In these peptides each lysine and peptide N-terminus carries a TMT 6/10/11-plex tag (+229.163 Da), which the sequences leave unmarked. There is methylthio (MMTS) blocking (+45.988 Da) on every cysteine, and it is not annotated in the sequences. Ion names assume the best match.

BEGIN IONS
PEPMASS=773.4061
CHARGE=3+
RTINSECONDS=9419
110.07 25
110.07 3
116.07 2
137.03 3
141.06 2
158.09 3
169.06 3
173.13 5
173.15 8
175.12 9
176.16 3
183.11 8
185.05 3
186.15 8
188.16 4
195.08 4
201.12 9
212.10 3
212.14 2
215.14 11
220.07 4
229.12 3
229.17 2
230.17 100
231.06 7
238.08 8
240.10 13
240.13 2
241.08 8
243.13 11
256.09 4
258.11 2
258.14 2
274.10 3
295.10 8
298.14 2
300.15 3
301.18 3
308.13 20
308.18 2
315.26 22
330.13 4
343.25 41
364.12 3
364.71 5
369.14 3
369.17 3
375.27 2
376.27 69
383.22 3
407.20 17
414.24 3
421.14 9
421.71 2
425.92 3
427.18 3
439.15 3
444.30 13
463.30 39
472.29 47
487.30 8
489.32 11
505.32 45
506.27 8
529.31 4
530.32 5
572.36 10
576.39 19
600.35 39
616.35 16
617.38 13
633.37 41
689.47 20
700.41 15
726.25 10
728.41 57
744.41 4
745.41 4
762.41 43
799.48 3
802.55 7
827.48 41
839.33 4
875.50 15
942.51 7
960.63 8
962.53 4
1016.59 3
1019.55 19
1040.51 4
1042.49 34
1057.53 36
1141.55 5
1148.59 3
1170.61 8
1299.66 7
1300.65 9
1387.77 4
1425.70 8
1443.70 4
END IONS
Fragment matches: int SL-CO at 173.13, int SL-H2O at 183.11, int SL at 201.12, int LE-CO at 215.14, int DL at 229.12, cleaved tag at 230.17, int DD at 231.06, int EQ-H2O at 240.10, int GSL-H2O at 240.13, int LE at 243.13, int EGS-H2O at 256.09, int EQ at 258.11, int GSL at 258.14, int EGS at 274.10, int LEG at 300.15, y3-H2O^2+ at 308.18, a1 at 315.26, int VDD at 330.13, b1 at 343.25, y1 at 376.27, a2 at 444.30, b2 at 472.29, y2-H2O at 487.30, y2 at 505.32, a3 at 572.36, b3 at 600.35, y3-NH3 at 616.35, y3 at 633.37, a4 at 700.41, b4 at 728.41, y4-H2O at 744.41, y4 at 762.41, a5 at 799.48, b5 at 827.48, y5 at 875.50, b6 at 942.51, y6 at 962.53, y7 at 1019.55, b7-NH3 at 1040.51, b7 at 1057.53, y8 at 1148.59, b8 at 1170.61, b9 at 1299.66, b9 M+1 at 1300.65, b11-H2O at 1425.70, b11 at 1443.70
Possible identities:
1) LEQQVDDLEGSLEQEK (99%)
Molecular formula: C93[13C]8H166N22[15N]2O37
Mass error: -3.9 ppm
Share of listed intensity explained: 68%
Bond coverage: 15 of 15
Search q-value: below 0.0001

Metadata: Species in the dataset: Mus musculus and Rattus norvegicus. Proteolysis was carried out with trypsin. Spectra were acquired on Q Exactive HF.